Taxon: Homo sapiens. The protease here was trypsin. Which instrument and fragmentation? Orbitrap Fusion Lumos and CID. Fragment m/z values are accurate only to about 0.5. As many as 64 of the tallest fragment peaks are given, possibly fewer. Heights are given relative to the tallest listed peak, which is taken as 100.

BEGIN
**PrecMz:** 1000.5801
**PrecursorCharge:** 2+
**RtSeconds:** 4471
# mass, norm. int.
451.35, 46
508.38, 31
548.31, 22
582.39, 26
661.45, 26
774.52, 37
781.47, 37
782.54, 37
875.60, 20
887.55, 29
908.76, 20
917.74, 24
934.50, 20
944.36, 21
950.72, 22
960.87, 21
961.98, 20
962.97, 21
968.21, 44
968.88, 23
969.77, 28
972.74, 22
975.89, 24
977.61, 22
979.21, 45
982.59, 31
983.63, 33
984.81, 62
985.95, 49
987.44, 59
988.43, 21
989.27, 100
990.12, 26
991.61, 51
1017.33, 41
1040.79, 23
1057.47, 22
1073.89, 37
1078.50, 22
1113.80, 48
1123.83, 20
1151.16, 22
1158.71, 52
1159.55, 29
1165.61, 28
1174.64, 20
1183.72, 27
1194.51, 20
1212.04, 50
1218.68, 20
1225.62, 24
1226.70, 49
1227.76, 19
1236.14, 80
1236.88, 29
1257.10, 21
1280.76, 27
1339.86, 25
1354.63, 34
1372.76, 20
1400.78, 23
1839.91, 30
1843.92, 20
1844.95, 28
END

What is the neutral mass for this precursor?
In daltons, 1999.146, from (m/z − 1.00728) × 2.

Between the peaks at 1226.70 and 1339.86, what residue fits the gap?
A gap of 113.16 fits leucine or isoleucine (L/I), residue mass 113.08.

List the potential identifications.
(+304.21)-NELILTTESIMK(+304.21)
P(correct): 99%

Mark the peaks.
  451.35 y1
  548.31 b2
  582.39 y2
  661.45 b3
  774.52 b4
  782.54 y4
  887.55 b5
  991.61 p-H2O 2+
  1113.80 y7
  1218.68 b8
  1226.70 y8
  1227.76 y8 isotope
  1339.86 y9
  1400.78 b10-H2O